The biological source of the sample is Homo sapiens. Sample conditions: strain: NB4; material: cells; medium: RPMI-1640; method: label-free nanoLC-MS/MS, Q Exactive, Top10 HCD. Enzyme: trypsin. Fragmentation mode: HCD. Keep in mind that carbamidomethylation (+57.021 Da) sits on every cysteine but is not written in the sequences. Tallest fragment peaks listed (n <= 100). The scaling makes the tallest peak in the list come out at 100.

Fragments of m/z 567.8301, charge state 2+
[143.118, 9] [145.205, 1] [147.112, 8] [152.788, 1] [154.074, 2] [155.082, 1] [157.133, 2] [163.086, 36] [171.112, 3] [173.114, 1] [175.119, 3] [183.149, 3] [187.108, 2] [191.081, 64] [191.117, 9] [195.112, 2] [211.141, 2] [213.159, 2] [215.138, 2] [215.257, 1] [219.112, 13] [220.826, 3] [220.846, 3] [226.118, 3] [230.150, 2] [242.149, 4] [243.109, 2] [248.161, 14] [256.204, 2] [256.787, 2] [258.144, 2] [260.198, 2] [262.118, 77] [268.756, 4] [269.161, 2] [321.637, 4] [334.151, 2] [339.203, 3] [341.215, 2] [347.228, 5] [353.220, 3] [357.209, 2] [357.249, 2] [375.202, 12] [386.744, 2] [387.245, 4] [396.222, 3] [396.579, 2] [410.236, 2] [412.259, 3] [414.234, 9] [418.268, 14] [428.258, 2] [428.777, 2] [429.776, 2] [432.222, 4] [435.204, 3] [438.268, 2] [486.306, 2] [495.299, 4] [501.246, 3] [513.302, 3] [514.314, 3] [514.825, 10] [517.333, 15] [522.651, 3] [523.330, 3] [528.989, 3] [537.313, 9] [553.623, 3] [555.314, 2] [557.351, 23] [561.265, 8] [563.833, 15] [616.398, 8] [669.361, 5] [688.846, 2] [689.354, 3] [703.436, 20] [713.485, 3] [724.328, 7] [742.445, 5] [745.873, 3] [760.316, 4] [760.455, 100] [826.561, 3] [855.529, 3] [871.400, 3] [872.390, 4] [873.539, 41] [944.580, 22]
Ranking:
- [Carbamyl]-FALGSVVAVTK, 99%
Modified residues: carbamylation on the N-terminus
Molecular formula: C52H87N13O15
Calculated mass: 1133.6445 Da
Precursor error: +1.0 ppm
Explained intensity: 65%
Protein match: Exosome complex component 10 (EXOSC10, Q01780)
Species: Homo sapiens
Observed mass: 1133.646 Da
Order not fixed by the main ion series: none
Fragment assignments:
* 760.455 = y8
* 262.118 = b2
* 191.081 = b1
* 873.539 = y9
* 163.086 = a1
* 944.580 = y10
* 703.436 = y7
* 517.333 = y5
* 418.268 = y4
* 248.161 = y2
* 375.202 = b3
* 143.118 = internal-LG-CO
* 147.112 = y1
* 616.398 = y6
* 347.228 = y3
* 742.445 = y8-H2O
* 242.149 = internal-ALG
* 432.222 = b4
* 501.246 = b5-H2O
* 855.529 = y9-H2O
* 171.112 = internal-LG
* 230.150 = y2-H2O
* 258.144 = internal-LGS
* 187.108 = internal-SV